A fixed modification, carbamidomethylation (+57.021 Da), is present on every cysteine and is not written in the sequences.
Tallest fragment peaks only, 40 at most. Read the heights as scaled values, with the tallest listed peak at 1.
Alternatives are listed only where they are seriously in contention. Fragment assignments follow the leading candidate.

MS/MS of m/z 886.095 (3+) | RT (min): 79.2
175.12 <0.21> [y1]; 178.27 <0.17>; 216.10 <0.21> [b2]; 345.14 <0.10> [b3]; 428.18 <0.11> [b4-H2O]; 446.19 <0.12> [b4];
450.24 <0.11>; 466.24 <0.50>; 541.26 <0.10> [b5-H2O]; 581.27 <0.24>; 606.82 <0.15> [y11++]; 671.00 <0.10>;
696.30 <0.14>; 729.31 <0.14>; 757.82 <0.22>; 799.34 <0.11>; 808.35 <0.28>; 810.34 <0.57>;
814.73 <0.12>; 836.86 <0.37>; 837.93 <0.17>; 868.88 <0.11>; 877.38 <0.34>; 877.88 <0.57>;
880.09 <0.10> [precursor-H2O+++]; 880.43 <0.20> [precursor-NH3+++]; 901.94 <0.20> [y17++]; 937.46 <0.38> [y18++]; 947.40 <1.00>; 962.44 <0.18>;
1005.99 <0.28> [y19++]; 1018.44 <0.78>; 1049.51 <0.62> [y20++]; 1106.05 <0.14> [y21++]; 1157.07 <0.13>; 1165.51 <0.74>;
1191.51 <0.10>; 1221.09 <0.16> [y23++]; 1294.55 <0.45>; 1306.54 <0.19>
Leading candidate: SQETISHAEGSVSMPGATEEVTRPR
Certainty: 90%
Calculated mass: 2655.2559 Da
Share of listed intensity explained: 28%
Bonds covered: 9 of 24
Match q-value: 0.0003
From protein: Peptide deformylase-like (def2, Q2K836)
Location: 81-105

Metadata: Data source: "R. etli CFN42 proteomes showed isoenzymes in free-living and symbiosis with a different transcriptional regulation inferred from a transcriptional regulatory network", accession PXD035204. The sample originates from Rhizobium etli CFN 42. Peptides were generated by digestion with trypsin. Data were collected with HCD fragmentation on LTQ.